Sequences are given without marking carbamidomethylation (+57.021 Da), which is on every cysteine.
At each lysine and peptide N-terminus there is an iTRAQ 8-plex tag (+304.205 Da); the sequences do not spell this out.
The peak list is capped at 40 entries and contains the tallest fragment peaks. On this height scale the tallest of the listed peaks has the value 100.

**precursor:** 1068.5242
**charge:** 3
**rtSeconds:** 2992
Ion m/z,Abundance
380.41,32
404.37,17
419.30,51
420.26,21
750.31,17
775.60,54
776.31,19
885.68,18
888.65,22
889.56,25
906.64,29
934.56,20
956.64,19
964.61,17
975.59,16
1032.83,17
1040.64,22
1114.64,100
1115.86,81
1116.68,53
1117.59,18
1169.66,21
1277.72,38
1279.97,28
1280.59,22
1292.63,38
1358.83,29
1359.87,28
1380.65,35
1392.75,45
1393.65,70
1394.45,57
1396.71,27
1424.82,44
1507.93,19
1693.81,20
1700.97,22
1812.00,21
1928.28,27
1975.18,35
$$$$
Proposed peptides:
- DTEM(+15.99)GQQSLLFQIDYPEIAEGVM(+15.99)PR (confidence 90%)
Molecular formula: C132[13C]7H219N34[15N]O47S2 | Calculated mass: 3202.5469 Da | Precursor error: +1.2 ppm | Bonds covered: 6 of 24 | Order not fixed by the main ion series: D1-I13, P16-E17, A19-V22, M23-R25
Explained peaks: 1114.64 y(10), 1393.65 b(22)++, 775.60 y(7), 419.30 y(3), 1392.75 y(12) or y(24)++, 1292.63 b(9)-H2O, 1277.72 y(11), 906.64 b(13)++, 888.65 y(8), 1812.00 b(13), 1169.66 a(8)

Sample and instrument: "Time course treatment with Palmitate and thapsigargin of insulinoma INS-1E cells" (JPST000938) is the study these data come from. Organism(s): Rattus rattus. Digestion was done with trypsin. The instrument in this experiment was LTQ Orbitrap Velos; ions were fragmented by CID. Fragment tolerance: 0.5 m/z.